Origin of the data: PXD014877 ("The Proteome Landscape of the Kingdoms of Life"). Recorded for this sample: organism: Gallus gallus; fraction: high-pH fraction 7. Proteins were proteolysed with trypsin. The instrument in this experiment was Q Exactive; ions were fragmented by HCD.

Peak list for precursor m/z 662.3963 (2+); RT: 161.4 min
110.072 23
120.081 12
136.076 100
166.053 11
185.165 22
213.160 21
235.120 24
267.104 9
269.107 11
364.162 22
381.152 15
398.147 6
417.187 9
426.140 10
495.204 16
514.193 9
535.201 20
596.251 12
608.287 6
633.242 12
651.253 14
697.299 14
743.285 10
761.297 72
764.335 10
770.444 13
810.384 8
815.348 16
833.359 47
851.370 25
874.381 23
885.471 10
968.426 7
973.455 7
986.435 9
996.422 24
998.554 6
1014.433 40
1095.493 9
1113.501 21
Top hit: VLLIDPNVLEAK
Certainty: 0.80
Close rivals: LVLIIVMFYGR (0.05)
Another sequence also explains some of the peaks.
Neutral mass: 1322.778 Da
Fragment matches (best match): 770.444 = y7 | 885.471 = y8 +D | 998.554 = y9 +I | 213.160 = b2 +VL | 185.165 = a2
Probable co-eluting peptide: HPWDDISYVLPEHMTM(ox) (3+, m/z 662.96): 166.053 = y1 | 235.120 = b2 | 535.201 = y4 | 651.253 = b5 | 761.297 = y6 | 764.335 = b6 | 851.370 = b7 | 874.381 = y7 | 973.455 = y8 | 1014.433 = b8 | 1113.501 = b9